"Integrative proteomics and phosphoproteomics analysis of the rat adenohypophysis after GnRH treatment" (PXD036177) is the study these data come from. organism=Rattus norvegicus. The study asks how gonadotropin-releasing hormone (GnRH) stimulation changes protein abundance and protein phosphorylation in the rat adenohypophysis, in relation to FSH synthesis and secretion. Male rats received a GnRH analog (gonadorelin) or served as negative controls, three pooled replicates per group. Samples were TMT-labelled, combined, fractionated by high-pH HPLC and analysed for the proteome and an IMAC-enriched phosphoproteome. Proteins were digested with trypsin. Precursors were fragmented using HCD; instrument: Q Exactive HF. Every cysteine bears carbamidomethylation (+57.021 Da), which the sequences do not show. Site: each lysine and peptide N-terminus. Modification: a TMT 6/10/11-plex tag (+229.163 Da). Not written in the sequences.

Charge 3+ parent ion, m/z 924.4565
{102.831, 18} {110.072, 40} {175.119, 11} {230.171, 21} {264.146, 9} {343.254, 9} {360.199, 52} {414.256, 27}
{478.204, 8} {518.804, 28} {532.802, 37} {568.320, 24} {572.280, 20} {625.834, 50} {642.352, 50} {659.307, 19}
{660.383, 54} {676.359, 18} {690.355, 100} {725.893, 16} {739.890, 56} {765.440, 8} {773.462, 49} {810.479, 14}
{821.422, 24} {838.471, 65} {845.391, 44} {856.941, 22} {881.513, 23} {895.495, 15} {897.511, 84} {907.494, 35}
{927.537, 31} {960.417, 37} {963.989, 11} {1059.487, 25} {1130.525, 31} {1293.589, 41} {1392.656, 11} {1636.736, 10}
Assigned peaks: {"H immonium": 110.072, "y1": 175.119, "whole tag": 230.171, "b1": 343.254, "y3": 360.199, "int. PGHAD": 478.204, "b8^2": 532.802, "b9^2": 568.320, "y5": 572.280, "b10^2": 625.834, "y6": 659.307, "b4": 660.383, "b11^2": 690.355, "b12^2": 739.890, "b5": 773.462, "b13^2": 821.422, "y7": 845.391, "b14^2": 856.941, "b7": 927.537, "y8": 960.417, "b16^2": 963.989, "y9": 1059.487, "y10": 1130.525, "y11": 1293.589, "y12": 1392.656, "y14": 1636.736}
Suggested sequence: LTTDLPGHADEVYAVDWSPDGQR
Match confidence: confident, 99%
Calculated mass: 2770.3401 Da
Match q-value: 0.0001
Observed mass: 2770.348 Da
Stretches of unproven order: T2-D4, P6-G7, P19-D20, G21-Q22